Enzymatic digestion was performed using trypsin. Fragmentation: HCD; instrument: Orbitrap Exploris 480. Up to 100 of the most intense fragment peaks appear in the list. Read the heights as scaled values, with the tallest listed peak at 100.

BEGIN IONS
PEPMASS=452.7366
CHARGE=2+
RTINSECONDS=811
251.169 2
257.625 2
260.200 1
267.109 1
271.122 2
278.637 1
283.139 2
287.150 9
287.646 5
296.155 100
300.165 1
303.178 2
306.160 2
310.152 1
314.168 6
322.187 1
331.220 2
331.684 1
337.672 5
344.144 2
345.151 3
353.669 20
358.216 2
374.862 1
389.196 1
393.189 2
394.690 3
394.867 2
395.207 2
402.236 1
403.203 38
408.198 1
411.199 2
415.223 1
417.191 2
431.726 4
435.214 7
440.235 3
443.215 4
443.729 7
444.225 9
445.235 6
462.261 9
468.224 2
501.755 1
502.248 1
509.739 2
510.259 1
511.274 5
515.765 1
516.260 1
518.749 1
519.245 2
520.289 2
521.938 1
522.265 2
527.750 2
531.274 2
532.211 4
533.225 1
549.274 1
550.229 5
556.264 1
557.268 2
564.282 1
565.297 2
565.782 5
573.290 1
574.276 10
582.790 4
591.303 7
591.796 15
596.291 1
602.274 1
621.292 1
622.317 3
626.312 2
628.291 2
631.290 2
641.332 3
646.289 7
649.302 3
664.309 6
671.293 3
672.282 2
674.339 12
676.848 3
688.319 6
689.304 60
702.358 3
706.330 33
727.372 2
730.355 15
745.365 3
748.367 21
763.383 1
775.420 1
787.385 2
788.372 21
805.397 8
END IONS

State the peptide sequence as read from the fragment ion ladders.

The precursor ion (m/z 452.7366, charge 2+) has a neutral mass of 903.459 Da.

Series: y; read from: C-terminus; start: water plus a proton (19.018):
y2 331.220: +312.202 = tentatively R + R
y3 462.261: +131.041 = M
y4 591.303: +129.042 = E
y5 706.330: +115.027 = D
y6 805.397: +99.067 = V
Beyond the last y ion, up to the whole peptide (MH+): 99.07 = V

b series (read from the N-terminus; start 1.007, a proton):
b? 314.168: +313.161 = a stretch of undetermined residues
b? 443.215: +129.047 = E
b? 730.355: +287.140 = a gap consistent with M + R, or T + W
Final b -> MH+ less water: 156.10 = R

Joining the ladders at b 730.355 and y 331.220: 156.10 = R

Calculated mass 903.460 Da; matched peptide VVDEMRR.

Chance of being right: 0.99
Fragment ions: {"287.150": "y4-H2O²⁺", "287.646": "y4-NH3²⁺", "296.155": "y4²⁺", "314.168": "b3", "331.220": "y2", "344.144": "internal-VDE", "345.151": "y5-NH3²⁺", "353.669": "y5²⁺", "394.690": "y6-NH3²⁺", "403.203": "y6²⁺", "417.191": "internal-EMR", "443.215": "b4", "443.729": "p-H2O²⁺", "444.225": "p-NH3²⁺", "445.235": "y3-NH3", "462.261": "y3", "573.290": "y4-H2O", "574.276": "y4-NH3", "591.303": "y4", "688.319": "y5-H2O", "689.304": "y5-NH3", "702.358": "a6", "706.330": "y5", "730.355": "b6", "787.385": "y6-H2O", "788.372": "y6-NH3", "805.397": "y6"}